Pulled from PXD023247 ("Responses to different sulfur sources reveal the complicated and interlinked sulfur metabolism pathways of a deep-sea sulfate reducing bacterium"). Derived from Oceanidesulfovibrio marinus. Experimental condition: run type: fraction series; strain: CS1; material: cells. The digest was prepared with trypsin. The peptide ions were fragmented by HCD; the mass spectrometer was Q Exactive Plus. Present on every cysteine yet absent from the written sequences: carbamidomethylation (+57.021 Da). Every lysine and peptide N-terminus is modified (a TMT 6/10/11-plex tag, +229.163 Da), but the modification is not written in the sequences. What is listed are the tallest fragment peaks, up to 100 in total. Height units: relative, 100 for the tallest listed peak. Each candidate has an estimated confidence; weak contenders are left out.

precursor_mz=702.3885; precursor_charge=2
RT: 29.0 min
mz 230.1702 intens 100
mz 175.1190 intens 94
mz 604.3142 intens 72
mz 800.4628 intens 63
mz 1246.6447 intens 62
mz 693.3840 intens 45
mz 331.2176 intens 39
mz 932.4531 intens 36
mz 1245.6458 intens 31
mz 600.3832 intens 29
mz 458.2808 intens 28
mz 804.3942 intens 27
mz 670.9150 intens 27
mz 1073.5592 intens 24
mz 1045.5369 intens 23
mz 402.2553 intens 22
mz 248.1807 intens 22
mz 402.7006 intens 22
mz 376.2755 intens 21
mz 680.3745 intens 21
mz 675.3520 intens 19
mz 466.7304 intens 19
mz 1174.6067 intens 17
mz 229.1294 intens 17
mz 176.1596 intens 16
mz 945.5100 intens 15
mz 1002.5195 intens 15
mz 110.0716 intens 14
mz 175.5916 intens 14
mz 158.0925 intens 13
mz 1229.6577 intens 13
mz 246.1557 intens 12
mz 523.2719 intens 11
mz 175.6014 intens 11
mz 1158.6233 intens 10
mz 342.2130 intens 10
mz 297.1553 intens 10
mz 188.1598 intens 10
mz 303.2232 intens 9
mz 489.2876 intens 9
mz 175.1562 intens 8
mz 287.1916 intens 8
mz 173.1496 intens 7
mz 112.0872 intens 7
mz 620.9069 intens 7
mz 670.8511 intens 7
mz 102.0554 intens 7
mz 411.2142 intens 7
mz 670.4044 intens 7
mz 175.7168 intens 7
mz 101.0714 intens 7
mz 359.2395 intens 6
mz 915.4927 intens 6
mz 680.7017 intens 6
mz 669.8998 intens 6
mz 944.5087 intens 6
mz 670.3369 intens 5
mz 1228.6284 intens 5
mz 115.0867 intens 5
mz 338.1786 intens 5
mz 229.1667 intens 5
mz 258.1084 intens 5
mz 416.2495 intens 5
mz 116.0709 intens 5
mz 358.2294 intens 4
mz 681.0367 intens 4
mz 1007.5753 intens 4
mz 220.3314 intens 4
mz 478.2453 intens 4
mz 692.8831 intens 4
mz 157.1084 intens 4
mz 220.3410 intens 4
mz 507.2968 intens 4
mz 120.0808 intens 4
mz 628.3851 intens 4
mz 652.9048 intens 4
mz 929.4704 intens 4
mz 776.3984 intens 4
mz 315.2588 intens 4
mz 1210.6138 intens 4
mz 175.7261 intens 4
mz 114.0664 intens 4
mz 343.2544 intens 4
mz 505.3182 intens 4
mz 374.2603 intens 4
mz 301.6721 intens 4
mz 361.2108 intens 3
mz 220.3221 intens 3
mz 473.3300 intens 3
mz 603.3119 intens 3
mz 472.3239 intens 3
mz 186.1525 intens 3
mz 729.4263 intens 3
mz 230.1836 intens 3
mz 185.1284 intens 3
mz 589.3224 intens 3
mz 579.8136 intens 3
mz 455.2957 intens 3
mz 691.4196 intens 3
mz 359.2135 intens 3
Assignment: TASDAEQLLAR
ID confidence: 0.99
Modified residues: only the fixed ones | Calculated mass: 1402.7619 Da | Explained intensity: 56% | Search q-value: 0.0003 | Neutral mass: 1402.762 Da | Residues whose order the peaks leave open: none
Identified fragments: {"175.1190": "y1", "246.1557": "y2", "359.2395": "y3", "472.3239": "y4", "600.3832": "y5", "729.4263": "y6", "800.4628": "y7", "915.4927": "y8", "1002.5195": "y9", "1073.5592": "y10", "331.2176": "b1", "402.2553": "b2", "489.2876": "b3", "604.3142": "b4", "675.3520": "b5", "804.3942": "b6", "932.4531": "b7", "1045.5369": "b8", "1158.6233": "b9", "1229.6577": "b10", "157.1084": "y1-H2O", "158.0925": "y1-NH3", "229.1294": "y2-NH3", "342.2130": "y3-NH3", "455.2957": "y4-NH3", "303.2232": "a1", "374.2603": "a2", "776.3984": "a6", "693.3840": "precursor-H2O++", "185.1284": "LA internal", "258.1084": "EQ internal", "101.0714": "imm. Q", "102.0554": "imm. E", "112.0872": "imm. R-NH3", "230.1702": "whole tag"}